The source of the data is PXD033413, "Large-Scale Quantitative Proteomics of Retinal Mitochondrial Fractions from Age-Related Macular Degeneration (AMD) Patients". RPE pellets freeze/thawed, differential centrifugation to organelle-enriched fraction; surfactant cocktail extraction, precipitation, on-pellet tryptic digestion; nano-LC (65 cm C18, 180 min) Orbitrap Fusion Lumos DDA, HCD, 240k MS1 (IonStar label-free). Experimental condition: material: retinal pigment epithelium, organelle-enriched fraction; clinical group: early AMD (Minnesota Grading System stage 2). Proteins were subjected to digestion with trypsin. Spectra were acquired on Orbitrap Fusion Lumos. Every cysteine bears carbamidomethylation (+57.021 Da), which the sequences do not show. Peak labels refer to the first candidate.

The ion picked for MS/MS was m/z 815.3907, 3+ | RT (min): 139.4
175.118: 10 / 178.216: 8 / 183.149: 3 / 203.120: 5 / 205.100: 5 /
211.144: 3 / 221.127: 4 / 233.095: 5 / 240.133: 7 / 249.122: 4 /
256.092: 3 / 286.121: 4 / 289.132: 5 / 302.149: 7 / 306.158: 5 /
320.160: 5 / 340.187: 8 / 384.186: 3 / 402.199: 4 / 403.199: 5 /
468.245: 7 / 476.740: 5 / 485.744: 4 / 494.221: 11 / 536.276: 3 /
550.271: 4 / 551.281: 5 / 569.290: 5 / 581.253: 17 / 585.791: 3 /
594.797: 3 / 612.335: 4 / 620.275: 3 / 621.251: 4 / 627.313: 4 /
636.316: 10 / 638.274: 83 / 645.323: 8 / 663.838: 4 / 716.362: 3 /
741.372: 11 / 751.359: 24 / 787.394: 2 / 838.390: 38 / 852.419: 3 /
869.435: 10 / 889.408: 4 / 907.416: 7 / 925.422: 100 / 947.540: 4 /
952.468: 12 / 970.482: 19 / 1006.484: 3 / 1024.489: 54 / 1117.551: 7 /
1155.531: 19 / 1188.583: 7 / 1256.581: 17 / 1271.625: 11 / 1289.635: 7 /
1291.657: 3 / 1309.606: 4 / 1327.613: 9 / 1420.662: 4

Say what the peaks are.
[(175.118, "y1"), (183.149, "internal PL-CO"), (205.100, "internal TM-CO"), (211.144, "internal PL"), (221.127, "internal TF-CO"), (233.095, "internal TM"), (249.122, "internal TF"), (256.092, "b3-H2O"), (289.132, "y2-NH3"), (302.149, "internal TFA-H2O"), (306.158, "y2"), (320.160, "internal TFA"), (340.187, "internal PLE"), (384.186, "b4-H2O"), (402.199, "b4"), (403.199, "internal ATMV"), (468.245, "internal PLEQ"), (476.740, "b9-H2O^2+"), (485.744, "b9^2+"), (494.221, "y4"), (550.271, "b10-H2O^2+"), (569.290, "internal PLEQT"), (581.253, "y5"), (585.791, "b11-H2O^2+"), (594.797, "b11^2+"), (612.335, "b6"), (621.251, "y6-NH3"), (636.316, "b12-H2O^2+"), (638.274, "y6"), (645.323, "b12^2+"), (716.362, "internal PLEQTF"), (741.372, "b7"), (751.359, "y7"), (838.390, "y8"), (869.435, "b8"), (907.416, "y9-H2O"), (925.422, "y9"), (952.468, "b9-H2O"), (970.482, "b9"), (1006.484, "y10-H2O"), (1024.489, "y10"), (1117.551, "b10"), (1155.531, "y11"), (1188.583, "b11"), (1256.581, "y12"), (1271.625, "b12-H2O"), (1289.635, "b12"), (1309.606, "y13-H2O"), (1327.613, "y13")]

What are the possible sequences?
GSEKPLEQTFATMVSSLGSGMMR (99%)

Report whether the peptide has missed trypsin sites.
Missed cleavages: none.